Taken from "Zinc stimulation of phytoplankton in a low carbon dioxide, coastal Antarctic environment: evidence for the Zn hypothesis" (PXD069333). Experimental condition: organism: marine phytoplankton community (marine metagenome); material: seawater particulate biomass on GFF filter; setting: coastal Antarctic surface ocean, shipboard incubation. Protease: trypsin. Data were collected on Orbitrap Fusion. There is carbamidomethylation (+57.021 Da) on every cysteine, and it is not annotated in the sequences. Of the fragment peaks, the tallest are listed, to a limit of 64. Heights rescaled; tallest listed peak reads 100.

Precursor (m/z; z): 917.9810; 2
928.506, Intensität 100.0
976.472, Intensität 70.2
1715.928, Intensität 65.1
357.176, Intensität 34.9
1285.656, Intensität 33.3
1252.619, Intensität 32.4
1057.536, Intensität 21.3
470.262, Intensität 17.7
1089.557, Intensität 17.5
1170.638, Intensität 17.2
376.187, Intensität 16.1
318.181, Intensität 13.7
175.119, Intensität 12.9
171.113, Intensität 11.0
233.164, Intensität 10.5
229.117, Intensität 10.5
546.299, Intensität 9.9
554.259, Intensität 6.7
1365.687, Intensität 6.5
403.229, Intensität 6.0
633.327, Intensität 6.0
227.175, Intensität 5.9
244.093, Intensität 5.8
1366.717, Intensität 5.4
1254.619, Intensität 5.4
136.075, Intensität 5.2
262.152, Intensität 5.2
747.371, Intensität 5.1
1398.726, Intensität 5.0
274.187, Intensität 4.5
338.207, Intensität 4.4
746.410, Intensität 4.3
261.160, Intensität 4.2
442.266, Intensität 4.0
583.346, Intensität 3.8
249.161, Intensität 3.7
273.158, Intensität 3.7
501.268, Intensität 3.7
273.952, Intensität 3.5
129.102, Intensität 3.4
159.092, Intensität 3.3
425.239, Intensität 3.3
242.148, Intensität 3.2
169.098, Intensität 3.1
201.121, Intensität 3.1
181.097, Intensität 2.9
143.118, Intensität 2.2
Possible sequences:
1) LDQLIYIPLPDYESR, confident
Elemental formula: C85H131N19O26
Theoretical neutral mass: 1833.9513 Da
Precursor error: -2.1 ppm
Bond coverage: 9 of 14
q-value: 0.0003
Residues whose order the peaks leave open: L1-D2, P8-D11, Y12-E13
Annotation:
976.472,y8+
357.176,b3+
1252.619,y10+
470.262,b4+
1089.557,y9+
175.119,y1+
229.117,b2+
554.259,y4+
1365.687,y11+
136.075,immonium Y
262.152,y2+
746.410,b6+
442.266,a4+
583.346,b5+
201.121,a2+